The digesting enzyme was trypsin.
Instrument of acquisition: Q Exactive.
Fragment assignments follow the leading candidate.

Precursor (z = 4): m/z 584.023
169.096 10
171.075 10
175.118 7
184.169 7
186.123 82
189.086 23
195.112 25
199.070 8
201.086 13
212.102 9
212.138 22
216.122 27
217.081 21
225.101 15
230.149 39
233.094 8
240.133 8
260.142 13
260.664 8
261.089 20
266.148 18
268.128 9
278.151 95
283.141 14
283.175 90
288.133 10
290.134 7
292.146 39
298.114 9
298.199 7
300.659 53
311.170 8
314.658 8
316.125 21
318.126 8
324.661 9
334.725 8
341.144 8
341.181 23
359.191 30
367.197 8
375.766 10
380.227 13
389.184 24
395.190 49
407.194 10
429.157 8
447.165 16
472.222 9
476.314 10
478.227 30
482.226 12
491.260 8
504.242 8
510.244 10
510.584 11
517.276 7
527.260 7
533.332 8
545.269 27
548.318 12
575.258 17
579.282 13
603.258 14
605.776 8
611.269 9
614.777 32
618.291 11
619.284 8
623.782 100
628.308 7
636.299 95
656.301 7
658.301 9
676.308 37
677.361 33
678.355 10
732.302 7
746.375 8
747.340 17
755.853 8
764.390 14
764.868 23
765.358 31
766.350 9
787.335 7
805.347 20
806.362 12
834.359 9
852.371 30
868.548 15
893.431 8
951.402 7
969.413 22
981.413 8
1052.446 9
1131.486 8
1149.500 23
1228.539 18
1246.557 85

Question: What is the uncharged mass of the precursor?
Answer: Subtract 1.00728 from the m/z and multiply the result by 4: 2332.063 Da.

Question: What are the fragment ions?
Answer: 278.15 is y2 +MK | 407.19 is y3 +E | 478.23 is y4 +A | 579.28 is y5 +T | 636.30 is y6 +G | 852.37 is y8 +SE | 981.41 is y9 +E | 1052.45 is y10 +A | 1149.50 is y11 +P | 575.26 is y11^2 | 1246.56 is y12 +P | 623.78 is y12^2 | 764.87 is y15^2 +PGK | 510.24 is y15^3 | 230.15 is b2 +TK | 359.19 is b3 +E | 545.27 is b4 +W | 676.31 is b5 +M | 805.35 is b6 +E | 619.28 is b17^3 | 260.14 is y2-18 | 389.18 is y3-18 | 618.29 is y6-18 | 747.34 is y7-18 | 834.36 is y8-18 | 1131.49 is y11-18 | 1228.54 is y12-18 | 614.78 is y12-18^2 | 755.85 is y15-18^2 | 212.14 is b2-18 | 341.18 is b3-18 | 527.26 is b4-18 | 658.30 is b5-18 | 787.34 is b6-18 | 517.28 is a4 | 169.10 is int(PA) | 186.12 is int(GK) | 189.09 is int(ES-28) | 195.11 is int(PP) | 199.07 is int(ES-18) | 201.09 is int(AE) | 217.08 is int(ES) | 233.09 is int(ME-28) | 261.09 is int(ME) | 266.15 is int(PPA) | 283.18 is int(PGK) | 288.13 is int(EW-28) | 298.11 is int(EW-18) | 316.13 is int(EW) | 318.13 is int(WM) | 380.23 is int(PGKP) | 395.19 is int(PPAE) | 429.16 is int(EWM-18) | 447.17 is int(EWM) | 548.32 is int(PGKPPA)

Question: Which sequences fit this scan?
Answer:
1. TKEWMEPGKPPAESEGTAEMK (high, 99%)

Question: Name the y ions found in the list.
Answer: y2, y3, y4, y5, y6, y8, y9, y10, y11, y12 and y15.